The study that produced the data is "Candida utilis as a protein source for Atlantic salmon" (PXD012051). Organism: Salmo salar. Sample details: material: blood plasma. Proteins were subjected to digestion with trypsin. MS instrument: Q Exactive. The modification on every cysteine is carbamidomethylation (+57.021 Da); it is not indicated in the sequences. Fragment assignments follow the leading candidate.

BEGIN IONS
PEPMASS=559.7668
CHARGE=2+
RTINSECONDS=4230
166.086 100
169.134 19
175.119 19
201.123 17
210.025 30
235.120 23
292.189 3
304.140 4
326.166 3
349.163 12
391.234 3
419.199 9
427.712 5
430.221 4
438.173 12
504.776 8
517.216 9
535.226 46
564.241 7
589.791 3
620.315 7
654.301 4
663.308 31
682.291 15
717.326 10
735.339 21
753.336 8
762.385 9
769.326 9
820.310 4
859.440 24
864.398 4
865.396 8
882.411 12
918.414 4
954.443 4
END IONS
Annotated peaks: y1 = 166.086, y8 = 918.414, b2 = 201.123, b6 = 620.315, b7 = 735.339, b8 = 882.411, b7-H2O = 717.326, b8-H2O = 864.398, int. PHN = 349.163, int. HNAD = 438.173, int. PHNAD = 535.226, int. PHNADF = 682.291
Leading candidate: LSPHNADFAF (0.99)
Formula: C52H71N13O15
Explained intensity: 51%
Cleavages seen: 5 of 9
Protein's organism: Salmo salar
Measured neutral mass: 1117.519 Da
Cleavage: one end was not made by the enzyme
Order taken from the database: L1-S2, P3-A6